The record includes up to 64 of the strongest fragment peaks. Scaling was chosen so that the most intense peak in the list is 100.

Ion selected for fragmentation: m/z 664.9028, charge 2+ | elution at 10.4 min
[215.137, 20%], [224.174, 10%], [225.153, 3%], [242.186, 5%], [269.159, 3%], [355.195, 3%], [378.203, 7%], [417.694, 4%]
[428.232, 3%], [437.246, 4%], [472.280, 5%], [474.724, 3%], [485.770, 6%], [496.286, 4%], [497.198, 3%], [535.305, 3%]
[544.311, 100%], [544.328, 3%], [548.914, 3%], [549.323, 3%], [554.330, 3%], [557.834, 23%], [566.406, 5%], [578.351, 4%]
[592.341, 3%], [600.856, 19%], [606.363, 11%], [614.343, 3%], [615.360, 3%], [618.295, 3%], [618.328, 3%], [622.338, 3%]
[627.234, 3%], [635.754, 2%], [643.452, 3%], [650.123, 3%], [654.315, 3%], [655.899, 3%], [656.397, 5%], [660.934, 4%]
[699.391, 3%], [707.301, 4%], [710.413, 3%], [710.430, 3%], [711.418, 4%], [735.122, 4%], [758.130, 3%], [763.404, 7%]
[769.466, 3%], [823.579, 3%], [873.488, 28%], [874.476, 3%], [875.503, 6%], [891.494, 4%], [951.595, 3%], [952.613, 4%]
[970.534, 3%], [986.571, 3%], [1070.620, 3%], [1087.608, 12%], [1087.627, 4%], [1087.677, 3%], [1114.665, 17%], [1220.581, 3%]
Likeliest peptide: KLPVKKQEYPV (prob. 0.99)
PTMs: none
Mass error: +3.5 ppm
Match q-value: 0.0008
Protein: Bile salt-activated lipase (Cel, Q64285)
Protein positions: 291-301
Organism: Mus musculus
Measured neutral mass: 1327.791 Da
Order not fixed by the main ion series: P3-V4, K6-E8
Annotation: 215.14 [y2], 378.20 [y3], 763.40 [y6], 891.49 [y7], 1087.61 [y9], 544.31 [y9 2+], 600.86 [y10 2+], 242.19 [b2], 566.41 [b5], 951.60 [b8], 1114.67 [b9], 557.83 [b9 2+], 606.36 [b10 2+], 873.49 [y7-H2O], 874.48 [y7-NH3], 437.25 [y7-H2O 2+], 535.31 [y9-H2O 2+], 592.34 [y10-NH3 2+], 224.17 [b2-H2O], 549.32 [b9-NH3 2+], 655.90 [parent-H2O 2+], 656.40 [parent-NH3 2+]

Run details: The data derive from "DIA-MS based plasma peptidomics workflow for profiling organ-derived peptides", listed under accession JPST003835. The sample derives from Mus musculus. Sample conditions: material: pancreas; extract: endogenous peptide extract. Proteolytic digestion was not part of the sample preparation. Instrument: timsTOF HT.